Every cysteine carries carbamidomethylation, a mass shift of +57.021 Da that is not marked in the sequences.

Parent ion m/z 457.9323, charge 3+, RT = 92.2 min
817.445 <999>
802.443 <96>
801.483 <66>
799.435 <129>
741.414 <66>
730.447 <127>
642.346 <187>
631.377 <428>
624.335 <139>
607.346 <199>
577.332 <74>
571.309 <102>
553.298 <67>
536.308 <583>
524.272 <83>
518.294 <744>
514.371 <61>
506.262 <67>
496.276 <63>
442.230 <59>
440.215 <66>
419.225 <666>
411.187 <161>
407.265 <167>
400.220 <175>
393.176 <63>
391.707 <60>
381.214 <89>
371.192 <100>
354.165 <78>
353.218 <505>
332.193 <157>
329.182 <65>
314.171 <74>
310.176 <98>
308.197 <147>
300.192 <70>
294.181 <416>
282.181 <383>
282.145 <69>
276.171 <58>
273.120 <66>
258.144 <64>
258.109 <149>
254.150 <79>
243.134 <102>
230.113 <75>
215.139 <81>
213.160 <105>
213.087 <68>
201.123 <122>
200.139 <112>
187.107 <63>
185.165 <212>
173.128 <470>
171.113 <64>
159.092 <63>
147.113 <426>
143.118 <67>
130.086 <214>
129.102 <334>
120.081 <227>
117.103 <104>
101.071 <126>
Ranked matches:
- SIQELAVLVSGQK, confident
Calculated monoisotopic mass: 1370.7769 Da | Precursor mass error: -1.4 ppm | Matched intensity: 48% | From protein: Periplakin (PPL, O60437) | Organism: Homo sapiens | Order not shown by the fragments: S1-I2, E4-L5, G11-Q12
Interpreted peaks:
| m/z | ion |
|---|---|
| 518.294 | y5 |
| 419.225 | y4 |
| 173.128 | a2 |
| 631.377 | y6 |
| 147.113 | y1 |
| 282.181 | internal LVS-H2O |
| 129.102 | y1-H2O |
| 130.086 | y1-NH3 |
| 642.346 | b6 |
| 332.193 | y3 |
| 624.335 | b6-H2O |
| 730.447 | y7 |
| 101.071 | Imm-Q |
| 201.123 | b2 |
| 571.309 | b5 |
| 371.192 | internal IQE |
| 314.171 | internal ELA |
| 577.332 | y11-H2O(2+) |
| 300.192 | internal LVS |
| 553.298 | b5-H2O |
| 273.120 | internal SGQ |
| 801.483 | y8 |
| 741.414 | b7 |
| 440.215 | b4-H2O |
| 329.182 | b3 |
| 258.144 | y2-NH3 |
| 442.230 | internal QELA |

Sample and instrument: The sample was sourced from Homo sapiens. Recorded for this sample: material: saliva; clinical group: healthy; fraction: 8. The data were collected using HCD fragmentation.